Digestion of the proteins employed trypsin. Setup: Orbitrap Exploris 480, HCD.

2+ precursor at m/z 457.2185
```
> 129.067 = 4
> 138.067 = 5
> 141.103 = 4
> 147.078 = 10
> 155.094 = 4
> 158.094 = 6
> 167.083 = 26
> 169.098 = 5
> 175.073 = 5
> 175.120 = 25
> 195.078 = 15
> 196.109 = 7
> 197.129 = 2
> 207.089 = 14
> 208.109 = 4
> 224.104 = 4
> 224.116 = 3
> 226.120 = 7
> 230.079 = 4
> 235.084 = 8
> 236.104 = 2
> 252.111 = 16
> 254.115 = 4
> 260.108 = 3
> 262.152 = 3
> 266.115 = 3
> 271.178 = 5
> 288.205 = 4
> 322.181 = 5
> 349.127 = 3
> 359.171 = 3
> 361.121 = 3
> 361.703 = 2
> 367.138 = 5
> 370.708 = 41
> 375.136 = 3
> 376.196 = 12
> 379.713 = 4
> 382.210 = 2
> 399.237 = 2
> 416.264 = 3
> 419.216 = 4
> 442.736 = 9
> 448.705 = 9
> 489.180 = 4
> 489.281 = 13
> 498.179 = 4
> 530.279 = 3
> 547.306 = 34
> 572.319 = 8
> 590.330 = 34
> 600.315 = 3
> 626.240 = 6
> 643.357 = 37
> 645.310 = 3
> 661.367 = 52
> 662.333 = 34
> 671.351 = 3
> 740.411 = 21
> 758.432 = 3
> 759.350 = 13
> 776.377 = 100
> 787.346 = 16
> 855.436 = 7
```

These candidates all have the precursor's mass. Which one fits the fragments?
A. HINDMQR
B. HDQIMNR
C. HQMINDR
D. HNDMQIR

The answer is D, HNDMQIR. Tally of matched b and y ions: 2 for A, 2 for B, 2 for C and 10 for D.

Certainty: secure, 99%
Peak annotations:
- y6, 776.377
- y5, 662.333
- y4, 547.306
- y1, 175.120
- b2, 252.111
- y6-NH3, 759.350
- p-NH3 2+, 448.705
- b2-NH3, 235.084
- b5, 626.240
- y1-NH3, 158.094
- b3, 367.138
- y2-NH3, 271.178
- y2, 288.205
- b4, 498.179
- internal NDMQ, 489.180
- internal ND, 230.079
- y3, 416.264
- internal DMQ, 375.136
- a2, 224.116
- internal NDM, 361.121
- b3-H2O, 349.127
- y5-NH3, 645.310
- internal MQ, 260.108
- y4-NH3, 530.279
- y3-NH3, 399.237